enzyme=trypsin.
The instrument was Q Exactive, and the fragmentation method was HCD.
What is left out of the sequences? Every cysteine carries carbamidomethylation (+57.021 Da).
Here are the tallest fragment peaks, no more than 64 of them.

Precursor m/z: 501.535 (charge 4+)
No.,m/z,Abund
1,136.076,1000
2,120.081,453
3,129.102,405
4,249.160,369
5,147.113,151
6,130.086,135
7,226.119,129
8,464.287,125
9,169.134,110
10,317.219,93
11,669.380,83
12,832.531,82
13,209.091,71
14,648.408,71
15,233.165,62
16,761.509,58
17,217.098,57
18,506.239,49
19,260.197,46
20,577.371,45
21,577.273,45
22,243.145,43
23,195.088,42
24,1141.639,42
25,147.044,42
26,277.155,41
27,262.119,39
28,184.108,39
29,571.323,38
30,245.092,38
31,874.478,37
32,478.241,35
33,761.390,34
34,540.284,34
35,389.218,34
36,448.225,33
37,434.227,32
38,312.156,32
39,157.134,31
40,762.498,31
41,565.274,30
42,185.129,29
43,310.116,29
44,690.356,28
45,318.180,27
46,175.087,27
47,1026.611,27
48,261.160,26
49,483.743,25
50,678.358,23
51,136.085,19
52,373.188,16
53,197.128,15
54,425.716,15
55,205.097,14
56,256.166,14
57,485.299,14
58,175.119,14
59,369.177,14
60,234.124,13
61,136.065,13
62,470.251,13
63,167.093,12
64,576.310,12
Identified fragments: [(120.081, "Imm-F"), (129.102, "y1-H2O"), (130.086, "y1-NH3"), (136.076, "Imm-Y"), (147.113, "y1"), (157.134, "internal AL-CO"), (167.093, "internal GH-CO"), (169.134, "internal PV-CO"), (185.129, "internal AL"), (195.088, "internal GH"), (197.128, "internal PV"), (205.097, "internal FG"), (233.165, "internal IF-CO"), (234.124, "internal FN-CO"), (243.145, "internal NK"), (249.160, "a2"), (256.166, "internal ALA"), (260.197, "y2"), (261.160, "internal IF"), (262.119, "internal FN"), (277.155, "b2"), (310.116, "internal DGH"), (312.156, "internal PVD"), (317.219, "y3"), (318.180, "internal IFG"), (369.177, "internal PVDG"), (389.218, "internal AIFG"), (464.287, "y4"), (485.299, "y9++"), (506.239, "internal PVDGH"), (571.323, "y11++"), (577.273, "internal PVDGHA"), (577.371, "y5"), (648.408, "y6"), (669.380, "y13++"), (678.358, "b12++"), (832.531, "y8"), (1026.611, "y10"), (1141.639, "y11")]
What it could be: {"YIFNKPVDGHALAIFGLK": 0.99}
Mods: none
Chemical formula: C97H147N23O23
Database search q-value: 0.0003
Residues whose order the peaks leave open: Y1-I2, F3-K5, P6-V7, A11-L12